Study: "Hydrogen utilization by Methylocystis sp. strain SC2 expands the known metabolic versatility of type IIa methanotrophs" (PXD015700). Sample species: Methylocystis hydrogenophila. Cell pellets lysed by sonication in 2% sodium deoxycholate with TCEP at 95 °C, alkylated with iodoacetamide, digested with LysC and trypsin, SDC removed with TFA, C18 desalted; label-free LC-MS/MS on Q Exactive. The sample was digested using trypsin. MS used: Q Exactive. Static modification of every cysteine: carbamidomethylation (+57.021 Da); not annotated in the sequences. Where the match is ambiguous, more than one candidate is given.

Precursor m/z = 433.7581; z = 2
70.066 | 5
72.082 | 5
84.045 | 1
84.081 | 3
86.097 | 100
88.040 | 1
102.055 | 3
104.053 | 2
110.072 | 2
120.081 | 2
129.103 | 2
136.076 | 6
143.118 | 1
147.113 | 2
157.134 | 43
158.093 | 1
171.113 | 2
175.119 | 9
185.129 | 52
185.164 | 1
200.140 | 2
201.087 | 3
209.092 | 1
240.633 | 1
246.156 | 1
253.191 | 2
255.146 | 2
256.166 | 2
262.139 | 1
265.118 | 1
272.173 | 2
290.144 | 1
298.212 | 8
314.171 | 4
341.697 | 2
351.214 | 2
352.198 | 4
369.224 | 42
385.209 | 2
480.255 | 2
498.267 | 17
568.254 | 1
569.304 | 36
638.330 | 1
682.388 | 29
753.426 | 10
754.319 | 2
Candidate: LALAEPPR
Confidence in the match: 99%
Mods: none; Chemical formula: C39H67N11O11; Calculated monoisotopic mass: 865.5022 Da; Mass error: -0.6 ppm; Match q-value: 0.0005; Residues whose order the peaks leave open: none
Fragment annotation: 70.066 is imm. P | 84.045 is imm. E-H2O | 86.097 is imm. L/I | 102.055 is imm. E | 157.134 is a2 | 158.093 is y1-NH3 | 175.119 is y1 | 185.129 is b2 | 201.087 is int. AE | 240.633 is y4-H2O^2+ | 255.146 is y2-NH3 | 256.166 is int. ALA | 272.173 is y2 | 298.212 is b3 | 314.171 is int. LAE | 341.697 is y6^2+ | 351.214 is y3-H2O | 352.198 is y3-NH3 | 369.224 is y3 | 385.209 is int. ALAE | 480.255 is y4-H2O | 498.267 is y4 | 569.304 is y5 | 682.388 is y6 | 753.426 is y7